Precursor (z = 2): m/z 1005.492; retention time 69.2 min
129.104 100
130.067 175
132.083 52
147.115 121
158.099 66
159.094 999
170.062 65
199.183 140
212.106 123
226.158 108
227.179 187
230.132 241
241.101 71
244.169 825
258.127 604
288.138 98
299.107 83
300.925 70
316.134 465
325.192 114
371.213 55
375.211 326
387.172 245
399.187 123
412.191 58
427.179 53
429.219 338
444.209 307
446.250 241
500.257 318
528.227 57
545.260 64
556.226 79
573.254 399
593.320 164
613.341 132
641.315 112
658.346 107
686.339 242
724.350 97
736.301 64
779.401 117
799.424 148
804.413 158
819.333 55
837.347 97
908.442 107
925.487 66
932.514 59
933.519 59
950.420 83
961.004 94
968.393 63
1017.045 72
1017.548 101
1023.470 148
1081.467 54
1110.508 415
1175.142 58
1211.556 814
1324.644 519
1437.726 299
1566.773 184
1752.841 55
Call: WAWELLTSDEWFAMPK
ID confidence: 99%
Modifications: none
Formula: C97H132N20O25S
Calculated monoisotopic mass: 2008.9393 Da
Share of listed intensity explained: 78%
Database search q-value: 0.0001
Protein: Alanine--tRNA ligase (alaS, A0A1D2KAI1)
Location: 107-122
Species: Brochothrix thermosphacta
Observed mass: 2008.969 Da
Order not shown by the fragments: W1-A2
Peak assignments:
129.104 100 y_1-H2O
130.067 175 ?
132.083 52 ?
147.115 121 y_1
158.099 66 ?
159.094 999 imm. W
170.062 65 ?
199.183 140 internal LL-CO
212.106 123 ?
226.158 108 y_2-H2O
227.179 187 internal LL
230.132 241 a_2
241.101 71 ?
244.169 825 y_2
258.127 604 b_2
288.138 98 internal WE-CO
299.107 83 ?
300.925 70 ?
316.134 465 internal WE
325.192 114 ?
371.213 55 ?
375.211 326 y_3
387.172 245 internal AWE
399.187 123 ?
412.191 58 ?
427.179 53 ?
429.219 338 y_4-NH3
444.209 307 b_3
446.250 241 y_4
500.257 318 internal AWEL
528.227 57 ?
545.260 64 a_4
556.226 79 ?
573.254 399 b_4
593.320 164 y_5
613.341 132 ?
641.315 112 ?
658.346 107 a_5
686.339 242 b_5
724.350 97 ?
736.301 64 ?
779.401 117 y_6
799.424 148 b_6
804.413 158 ?
819.333 55 ?
837.347 97 ?
908.442 107 y_7
925.487 66 ?
932.514 59 ?
933.519 59 ?
950.420 83 ?
961.004 94 ?
968.393 63 ?
1017.045 72 ?
1017.548 101 ?
1023.470 148 y_8
1081.467 54 ?
1110.508 415 y_9
1175.142 58 ?
1211.556 814 y_10
1324.644 519 y_11
1437.726 299 y_12
1566.773 184 y_13
1752.841 55 y_14

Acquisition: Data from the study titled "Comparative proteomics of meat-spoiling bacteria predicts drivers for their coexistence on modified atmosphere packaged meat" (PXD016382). Recorded for this sample: material: bacterial cells; medium: meat simulation medium; time: exponential growth phase. Protease used: trypsin. Run on Q Exactive HF-X, fragmented with HCD.